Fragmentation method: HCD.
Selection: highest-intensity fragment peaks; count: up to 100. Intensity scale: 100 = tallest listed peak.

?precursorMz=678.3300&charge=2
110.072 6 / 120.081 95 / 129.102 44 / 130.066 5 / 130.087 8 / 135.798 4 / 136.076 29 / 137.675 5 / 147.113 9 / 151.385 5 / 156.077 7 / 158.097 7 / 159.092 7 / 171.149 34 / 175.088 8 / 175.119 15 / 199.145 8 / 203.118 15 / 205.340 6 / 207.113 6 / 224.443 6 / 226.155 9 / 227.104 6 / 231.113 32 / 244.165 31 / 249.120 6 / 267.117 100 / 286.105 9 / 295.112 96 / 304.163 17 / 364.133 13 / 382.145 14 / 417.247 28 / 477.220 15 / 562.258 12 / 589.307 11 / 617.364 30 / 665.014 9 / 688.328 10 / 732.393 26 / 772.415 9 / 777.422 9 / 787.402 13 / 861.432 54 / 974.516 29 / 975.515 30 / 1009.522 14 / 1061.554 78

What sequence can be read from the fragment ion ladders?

The precursor ion (m/z 678.3300, charge 2+) has a neutral mass of 1354.645 Da.

y ions read from the C-terminal end; the starting point is water plus a proton (19.018):
y1 175.119: +156.101 = R
y2 304.163: +129.044 = E
y3 417.247: +113.084 = L/I
y5 617.364: +200.117 = a gap that fits L/I + S, or T + V (order open)
y6 732.393: +115.029 = D
y7 861.432: +129.039 = E
y8 974.516: +113.084 = L/I
y9 1061.554: +87.038 = S
Intact peptide (MH+) less the final y ion: 294.10 = a gap that fits F + M(+15.99), or M + Y (order open)

The b ions, taken from the N-terminus, build up from a proton (1.007):
b2 295.112: +294.105 = a gap that fits F + M(+15.99), or M + Y (order open)
b3 382.145: +87.033 = S

Combined: [294.105]SLED[200.117]LER. These steps give only the mass of each gap. Any L could be I.

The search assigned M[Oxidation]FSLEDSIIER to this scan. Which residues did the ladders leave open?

The gap of 294.105 is M[Oxidation]F, calculated 294.104.
The gap of 200.117 is SI, calculated 200.116.
Whole peptide: calculated 1354.644 Da, measured 1354.645.

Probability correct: 99%
Peak annotations:
ion	m/z
immonium F	120.081
y1	175.119
b2-CH4SO	231.113
a2	267.117
b2	295.112
y2	304.163
b3-H2O	364.133
b3	382.145
y3	417.247
b4-H2O	477.220
y5	617.364
y6	732.393
y7	861.432
y8	974.516
y8 isotope	975.515
y9	1061.554